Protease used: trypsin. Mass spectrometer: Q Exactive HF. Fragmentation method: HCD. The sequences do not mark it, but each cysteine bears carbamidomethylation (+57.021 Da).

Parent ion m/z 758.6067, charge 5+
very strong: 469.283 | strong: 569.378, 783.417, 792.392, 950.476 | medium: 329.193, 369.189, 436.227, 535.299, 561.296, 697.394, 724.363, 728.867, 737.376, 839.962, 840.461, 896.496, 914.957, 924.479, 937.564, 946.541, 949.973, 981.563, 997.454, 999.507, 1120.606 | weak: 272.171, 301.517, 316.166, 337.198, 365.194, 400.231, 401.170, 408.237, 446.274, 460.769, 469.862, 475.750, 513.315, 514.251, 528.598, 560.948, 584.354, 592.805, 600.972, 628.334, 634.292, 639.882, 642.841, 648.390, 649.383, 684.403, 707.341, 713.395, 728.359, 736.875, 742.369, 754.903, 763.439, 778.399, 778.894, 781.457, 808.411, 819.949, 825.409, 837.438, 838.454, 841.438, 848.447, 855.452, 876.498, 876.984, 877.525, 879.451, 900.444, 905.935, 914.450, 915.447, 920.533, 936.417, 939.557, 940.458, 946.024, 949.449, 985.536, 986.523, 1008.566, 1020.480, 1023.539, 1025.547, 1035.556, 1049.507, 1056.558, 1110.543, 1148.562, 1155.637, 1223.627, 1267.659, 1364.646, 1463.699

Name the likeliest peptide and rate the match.
1) GLGHAVLCAAPHVGDQPFAVLLGDDLIDPRDPLLAR (confident, 99%)

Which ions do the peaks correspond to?
469.283 [y8²⁺]; 792.392 [b16²⁺]; 569.378 [y5]; 783.417 [y14²⁺]; 950.476 [b10]; 840.461 [y15²⁺ 13C]; 949.973 [b19²⁺]; 839.962 [y15²⁺]; 369.189 [internal DPR]; 937.564 [y8]; 981.563 [y18²⁺]; 896.496 [y16²⁺]; 999.507 [b20²⁺]; 914.957 [b18²⁺ 13C]; 535.299 [b6]; 697.394 [y12²⁺]; 436.227 [b5]; 728.867 [b15²⁺ 13C]; 754.903 [y13²⁺]; 316.166 [internal PFA]; 914.450 [b18²⁺]; 634.292 [internal PHVGDQ]; 648.390 [b7]; 639.882 [y11²⁺]; 528.598 [b16³⁺]; 920.533 [y8-NH3]; 365.194 [b4]; 728.359 [b15²⁺]; 879.451 [b9]; 684.403 [y6]; 401.170 [internal LGDD]; 560.948 [b17³⁺]; 1035.556 [y9-NH3]; 337.198 [a4]; 408.237 [a5]; 475.750 [b10²⁺]; 592.805 [b12²⁺]; 460.769 [y8-NH3²⁺]; 808.411 [b8]; 905.935 [b18-NH3²⁺]